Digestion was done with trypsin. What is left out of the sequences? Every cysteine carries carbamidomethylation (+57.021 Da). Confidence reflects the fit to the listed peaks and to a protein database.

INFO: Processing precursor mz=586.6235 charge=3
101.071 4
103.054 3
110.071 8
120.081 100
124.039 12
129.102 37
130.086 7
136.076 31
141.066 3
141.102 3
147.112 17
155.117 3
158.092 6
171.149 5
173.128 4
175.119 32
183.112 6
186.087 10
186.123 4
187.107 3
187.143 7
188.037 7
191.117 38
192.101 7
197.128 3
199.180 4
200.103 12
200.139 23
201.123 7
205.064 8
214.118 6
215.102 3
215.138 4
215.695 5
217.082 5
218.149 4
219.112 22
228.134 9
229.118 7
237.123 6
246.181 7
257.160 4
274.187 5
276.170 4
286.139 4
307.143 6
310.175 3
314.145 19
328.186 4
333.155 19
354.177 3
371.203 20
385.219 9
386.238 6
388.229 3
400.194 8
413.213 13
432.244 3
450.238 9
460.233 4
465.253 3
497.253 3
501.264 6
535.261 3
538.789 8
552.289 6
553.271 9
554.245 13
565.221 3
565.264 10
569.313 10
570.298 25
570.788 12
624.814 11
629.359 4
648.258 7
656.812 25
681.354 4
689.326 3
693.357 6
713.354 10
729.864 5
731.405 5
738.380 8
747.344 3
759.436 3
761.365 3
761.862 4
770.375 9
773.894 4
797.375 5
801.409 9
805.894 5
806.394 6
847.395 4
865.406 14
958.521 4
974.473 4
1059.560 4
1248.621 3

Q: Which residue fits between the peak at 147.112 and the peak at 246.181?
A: Taking the difference yields 99.069, in agreement with valine (V), residue mass 99.068.

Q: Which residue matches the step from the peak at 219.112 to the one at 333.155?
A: They sit 114.043 apart, and that matches asparagine (N) (residue mass 114.043).

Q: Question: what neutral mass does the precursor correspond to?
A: 1756.849 Da. Working: subtract the proton mass 1.00728 from the m/z, then multiply by 3.

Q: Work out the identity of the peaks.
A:
y1 +K	147.112
y2 +V	246.181
y4 +GM(ox)	450.238
y5 +N(deam)	565.264
y6 +K	693.357
y8 +GD	865.406
y9^2+ +K	497.253
y10^2+ +F	570.788
y12^2+ +GD	656.812
y13^2+ +L	713.354
y14^2+ +N	770.375
y15^2+ +A	805.894
b2 +FA	219.112
b3 +N	333.155
y1-H2O	129.102
y1-NH3	130.086
y4-CH4SO	386.238
y5-CH4SO	501.264
y6-CH4SO	629.359
y8-CH4SO	801.409
y8-H2O	847.395
y9-CH4SO^2+	465.253
y10-CH4SO^2+	538.789
y12-CH4SO	1248.621
y12-CH4SO^2+	624.814
y13-CH4SO^2+	681.354
y14-CH4SO^2+	738.380
y14-H2O^2+	761.365
y14-NH3^2+	761.862
y15-CH4SO^2+	773.894
b7-H2O	747.344
b15-H2O^2+	797.375
a2	191.117
internal LGD	286.139
immonium F	120.081
y15^2+ M+1	806.394

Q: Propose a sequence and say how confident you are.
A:
#1 FANLGDFKGDKN(deam)GM(ox)VK (0.99)

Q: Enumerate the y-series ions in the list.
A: y1, y2, y4, y5, y6, y8, y9, y10, y12, y13, y14 and y15.